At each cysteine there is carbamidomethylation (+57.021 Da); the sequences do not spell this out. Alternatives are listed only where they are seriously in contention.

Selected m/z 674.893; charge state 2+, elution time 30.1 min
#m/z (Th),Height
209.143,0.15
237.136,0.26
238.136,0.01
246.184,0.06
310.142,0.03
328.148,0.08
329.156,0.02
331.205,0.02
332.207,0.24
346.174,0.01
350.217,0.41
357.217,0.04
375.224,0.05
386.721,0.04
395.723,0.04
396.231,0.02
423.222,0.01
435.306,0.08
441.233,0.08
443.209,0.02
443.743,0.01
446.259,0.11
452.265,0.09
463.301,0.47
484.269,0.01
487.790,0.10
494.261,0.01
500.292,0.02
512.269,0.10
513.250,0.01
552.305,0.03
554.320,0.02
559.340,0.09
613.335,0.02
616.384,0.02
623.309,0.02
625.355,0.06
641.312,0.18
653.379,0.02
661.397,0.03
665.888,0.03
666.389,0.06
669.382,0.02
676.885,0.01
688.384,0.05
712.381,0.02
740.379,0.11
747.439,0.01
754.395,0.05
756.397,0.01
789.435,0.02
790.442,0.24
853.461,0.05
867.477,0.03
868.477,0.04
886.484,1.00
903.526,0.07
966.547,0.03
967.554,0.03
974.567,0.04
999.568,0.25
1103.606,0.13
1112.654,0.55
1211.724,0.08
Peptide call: HVLIPTEIAEVK (confidence 0.99)
Formula: C62H105N15O18; Theoretical neutral mass: 1347.7762 Da; Share of listed intensity explained: 89%; Measured neutral mass: 1347.771 Da; Order not fixed by the main ion series: V11-K12
Fragment assignments: y8 = 886.484, y10 = 1112.654, b4 = 463.301, b3 = 350.217, b2 = 237.136, y9 = 999.568, b7 = 790.442, b3-H2O = 332.207, internal-PTEIAE = 641.312, a2 = 209.143, b10 = 1103.606, y4 = 446.259, b9++ = 487.790, internal-PTEIA = 512.269, b8++ = 452.265, y5 = 559.340, a4 = 435.306, internal-IPTE = 441.233, internal-PTE = 328.148, y11 = 1211.724, b8 = 903.526, precursor-NH3++ = 666.389, y2 = 246.184, y3 = 375.224, y6 = 688.384, y8-H2O = 868.477, b9 = 974.567, y3-H2O = 357.217, b7++ = 395.723, b7-H2O++ = 386.721, precursor-H2O++ = 665.888, b6 = 661.397, b10++ = 552.305, y7 = 789.435, b6++ = 331.205, internal-EIAE = 443.209, y9++ = 500.292, y8++ = 443.743

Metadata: Sample from Flavobacterium sp. F52. The sample: strain: DSM2064 (UW101); material: whole cells; medium: minimal A medium with xyloglucan. Digestion protease: trypsin. Instrument for these spectra: Orbitrap Fusion.